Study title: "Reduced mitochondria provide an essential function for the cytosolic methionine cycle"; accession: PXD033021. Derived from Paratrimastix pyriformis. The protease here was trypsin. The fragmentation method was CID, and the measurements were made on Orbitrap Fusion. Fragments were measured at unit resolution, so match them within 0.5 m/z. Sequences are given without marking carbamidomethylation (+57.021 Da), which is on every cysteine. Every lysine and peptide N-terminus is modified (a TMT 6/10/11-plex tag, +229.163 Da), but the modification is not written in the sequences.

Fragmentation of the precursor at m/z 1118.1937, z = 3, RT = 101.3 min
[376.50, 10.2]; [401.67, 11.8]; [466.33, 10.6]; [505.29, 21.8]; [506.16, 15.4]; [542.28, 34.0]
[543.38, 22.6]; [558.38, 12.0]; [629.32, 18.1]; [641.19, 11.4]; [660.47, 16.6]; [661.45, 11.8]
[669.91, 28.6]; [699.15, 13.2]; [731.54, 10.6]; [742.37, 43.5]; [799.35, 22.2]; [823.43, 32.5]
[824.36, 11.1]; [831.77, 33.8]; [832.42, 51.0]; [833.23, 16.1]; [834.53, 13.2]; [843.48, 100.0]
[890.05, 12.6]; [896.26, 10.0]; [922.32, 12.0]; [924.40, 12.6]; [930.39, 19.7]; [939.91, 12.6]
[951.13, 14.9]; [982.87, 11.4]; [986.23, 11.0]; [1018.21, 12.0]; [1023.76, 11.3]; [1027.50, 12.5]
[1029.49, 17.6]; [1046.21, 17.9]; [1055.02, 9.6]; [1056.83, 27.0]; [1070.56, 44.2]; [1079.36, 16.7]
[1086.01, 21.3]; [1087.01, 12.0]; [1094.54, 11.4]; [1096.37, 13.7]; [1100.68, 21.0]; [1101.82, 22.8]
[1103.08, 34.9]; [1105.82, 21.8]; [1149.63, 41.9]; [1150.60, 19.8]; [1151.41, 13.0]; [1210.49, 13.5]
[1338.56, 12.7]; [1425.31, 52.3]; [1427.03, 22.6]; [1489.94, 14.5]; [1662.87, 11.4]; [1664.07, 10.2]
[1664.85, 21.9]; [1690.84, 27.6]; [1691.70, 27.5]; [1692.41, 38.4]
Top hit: CDPQAGAGYPEAEDPVEGPTCVYHFK (prob. 0.90)
Modifications: only the fixed ones
Chemical formula: C142[13C]8H220N34[15N]2O47S2
Calculated monoisotopic mass: 3351.5582 Da
Precursor error: +0.3 ppm
Explained intensity: 24%
Backbone bonds with an ion: 8 of 25
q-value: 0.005
Source protein: MRH domain-containing protein (PAPYR_9911, A0ABQ8UCW2)
Protein's organism: Paratrimastix pyriformis
Neutral mass: 3351.559 Da
Residues whose order the peaks leave open: C1-D2, P3-Y9, P10-D14, P15-G18, P19-T20, C21-V22, H24-F25
Peak identities: {"376.50": "y1+", "660.47": "y3+", "823.43": "y4+", "542.28": "y6++", "641.19": "y8++", "1662.87": "y12+", "505.29": "b2+", "1149.63": "b9+", "1690.84": "b14+", "832.42": "y20+++ or y12++", "824.36": "y4+ iso1", "1150.60": "b9+ iso1", "1664.07": "y12+ iso1", "1691.70": "b14+ iso1"}